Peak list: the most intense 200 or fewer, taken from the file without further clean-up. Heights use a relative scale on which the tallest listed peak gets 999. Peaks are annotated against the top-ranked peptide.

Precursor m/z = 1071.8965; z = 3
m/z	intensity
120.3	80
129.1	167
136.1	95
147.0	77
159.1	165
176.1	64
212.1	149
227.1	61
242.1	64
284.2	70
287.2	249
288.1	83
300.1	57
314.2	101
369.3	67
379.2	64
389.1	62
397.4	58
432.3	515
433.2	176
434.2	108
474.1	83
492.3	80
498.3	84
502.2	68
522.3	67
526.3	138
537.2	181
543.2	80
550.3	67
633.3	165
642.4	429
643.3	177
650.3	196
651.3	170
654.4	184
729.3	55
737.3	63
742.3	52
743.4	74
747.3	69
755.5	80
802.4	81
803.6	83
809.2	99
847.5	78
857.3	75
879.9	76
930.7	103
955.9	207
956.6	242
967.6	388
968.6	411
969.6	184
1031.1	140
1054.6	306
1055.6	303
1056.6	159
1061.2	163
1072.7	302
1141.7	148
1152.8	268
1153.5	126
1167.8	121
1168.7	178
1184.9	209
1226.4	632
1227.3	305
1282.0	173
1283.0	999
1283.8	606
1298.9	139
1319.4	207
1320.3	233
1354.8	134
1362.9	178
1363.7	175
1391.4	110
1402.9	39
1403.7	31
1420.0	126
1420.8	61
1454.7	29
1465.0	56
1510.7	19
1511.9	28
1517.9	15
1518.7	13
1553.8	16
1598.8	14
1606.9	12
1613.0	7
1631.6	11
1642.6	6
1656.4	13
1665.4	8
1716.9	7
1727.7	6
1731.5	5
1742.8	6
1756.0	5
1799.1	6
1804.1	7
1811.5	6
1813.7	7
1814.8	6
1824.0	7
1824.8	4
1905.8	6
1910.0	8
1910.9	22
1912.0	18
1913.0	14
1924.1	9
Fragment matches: none made
Putative peptide: none found

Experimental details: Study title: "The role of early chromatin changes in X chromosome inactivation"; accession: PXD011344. Sample origin: Mus musculus. The proteins underwent trypsin digestion. Recorded with HCD fragmentation (instrument: Orbitrap Fusion). Fragment tolerance: 0.5 m/z.